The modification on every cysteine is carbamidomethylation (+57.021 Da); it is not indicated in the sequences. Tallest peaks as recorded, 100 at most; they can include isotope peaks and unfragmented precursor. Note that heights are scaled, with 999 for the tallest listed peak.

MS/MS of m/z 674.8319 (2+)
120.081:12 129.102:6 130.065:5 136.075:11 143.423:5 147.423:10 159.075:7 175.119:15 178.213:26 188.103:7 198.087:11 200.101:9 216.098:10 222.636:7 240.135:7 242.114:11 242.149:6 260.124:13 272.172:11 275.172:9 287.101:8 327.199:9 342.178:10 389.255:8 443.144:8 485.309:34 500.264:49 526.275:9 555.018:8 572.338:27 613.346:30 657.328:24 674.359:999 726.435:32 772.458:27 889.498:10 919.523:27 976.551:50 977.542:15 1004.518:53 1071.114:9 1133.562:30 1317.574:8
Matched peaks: [(175.119, "y1 +R"), (272.172, "y2 +P"), (500.264, "y4 +PM"), (613.346, "y5 +I"), (726.435, "y6 +I"), (889.498, "y7 +Y"), (1004.518, "y8 +D"), (1133.562, "y9 +E"), (216.098, "b2 +NT"), (198.087, "b2-H2O"), (443.144, "b4-NH3"), (188.103, "a2"), (136.075, "imm. Y")]
Candidates:
  NTEDYIIPMPR (0.99)
Elemental formula: C59H93N15O19S | Error: -0.0 ppm | Intensity explained: 16% | Protein match: Balbiani ring protein 3-like isoform X1 (LOC113507309, A0A7E5WZU5)

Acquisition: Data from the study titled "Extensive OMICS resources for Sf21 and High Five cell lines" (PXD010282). The study covers Spodoptera frugiperda and Trichoplusia ni. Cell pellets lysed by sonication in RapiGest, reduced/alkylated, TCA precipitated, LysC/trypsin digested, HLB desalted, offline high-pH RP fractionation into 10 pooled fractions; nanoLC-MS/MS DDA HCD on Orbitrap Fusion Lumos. Sample details: strain: High Five; material: cells; extract: tryptic peptides, high pH reversed-phase prefractionated; method: MaxQuant Andromeda peak list, HCD FTMS. Proteins were proteolysed with trypsin. Multiply charged fragments may be listed at their singly charged m/z, since the data were charge-deconvoluted.